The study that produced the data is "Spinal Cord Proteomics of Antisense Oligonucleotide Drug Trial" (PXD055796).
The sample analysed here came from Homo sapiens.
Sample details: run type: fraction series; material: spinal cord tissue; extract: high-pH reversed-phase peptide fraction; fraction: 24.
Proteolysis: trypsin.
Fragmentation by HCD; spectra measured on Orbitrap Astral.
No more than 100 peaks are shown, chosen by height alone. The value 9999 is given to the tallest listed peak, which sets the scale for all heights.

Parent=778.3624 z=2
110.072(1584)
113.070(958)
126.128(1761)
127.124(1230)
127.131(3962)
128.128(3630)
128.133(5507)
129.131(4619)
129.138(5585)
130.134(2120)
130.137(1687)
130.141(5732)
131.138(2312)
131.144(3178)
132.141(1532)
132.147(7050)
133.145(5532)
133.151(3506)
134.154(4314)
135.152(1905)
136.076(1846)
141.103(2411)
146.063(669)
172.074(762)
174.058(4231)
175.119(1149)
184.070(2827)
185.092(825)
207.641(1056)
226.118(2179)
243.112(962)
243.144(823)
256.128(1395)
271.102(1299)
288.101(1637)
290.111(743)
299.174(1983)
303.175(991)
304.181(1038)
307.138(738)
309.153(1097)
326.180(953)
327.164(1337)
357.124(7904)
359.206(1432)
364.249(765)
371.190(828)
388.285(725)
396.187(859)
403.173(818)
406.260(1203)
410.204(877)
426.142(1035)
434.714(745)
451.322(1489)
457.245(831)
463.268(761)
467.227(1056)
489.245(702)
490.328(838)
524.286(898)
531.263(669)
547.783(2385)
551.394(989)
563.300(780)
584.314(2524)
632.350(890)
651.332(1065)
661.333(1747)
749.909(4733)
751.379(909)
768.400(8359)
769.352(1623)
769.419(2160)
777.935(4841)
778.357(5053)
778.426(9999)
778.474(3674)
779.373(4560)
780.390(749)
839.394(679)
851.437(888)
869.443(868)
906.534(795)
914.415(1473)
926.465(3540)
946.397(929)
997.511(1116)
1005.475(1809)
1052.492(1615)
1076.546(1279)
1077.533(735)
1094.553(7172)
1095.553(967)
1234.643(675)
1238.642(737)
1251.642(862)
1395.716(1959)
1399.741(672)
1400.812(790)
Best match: (ac)-MNSSPAGTPSPQPSR
Match confidence: firm, 99%
Modifications: acetylation on the N-terminus
Calculated monoisotopic mass: 1554.7097 Da
Precursor error: +0.4 ppm
Share of listed intensity explained: 59%
Cleavages seen: 10 of 14
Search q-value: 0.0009
Protein match: Serine/threonine-protein kinase Sgk2 (SGK2, Q9HBY8)
Measured neutral mass: 1554.710 Da
Order not fixed by the main ion series: P9-S10, P11-Q12, P13-S14
Peak assignments: 126.13 [tag reporter], 127.12 [tag reporter], 127.13 [tag reporter], 128.13 [tag reporter], 128.13 [tag reporter], 129.13 [tag reporter], 129.14 [tag reporter], 130.13 [tag reporter], 130.14 [tag reporter], 130.14 [tag reporter], 131.14 [tag reporter], 131.14 [tag reporter], 132.14 [tag reporter], 132.15 [tag reporter], 133.15 [tag reporter], 133.15 [tag reporter], 134.15 [tag reporter], 135.15 [tag reporter], 146.06 [a1], 174.06 [b1], 175.12 [y1], 226.12 [internal PAG], 256.13 [internal SPA], 288.10 [b2], 327.16 [internal PAGT], 357.12 [b3-H2O], 359.21 [y3], 410.20 [internal PSPQ], 547.78 [y11++], 584.31 [y5], 751.38 [y7-NH3], 768.40 [y7], 769.35 [precursor-H2O++], 778.36 [precursor++], 851.44 [y8-H2O], 869.44 [y8], 926.47 [y9], 997.51 [y10], 1076.55 [y11-H2O], 1077.53 [y11-NH3], 1094.55 [y11], 1095.55 [y11 isotope]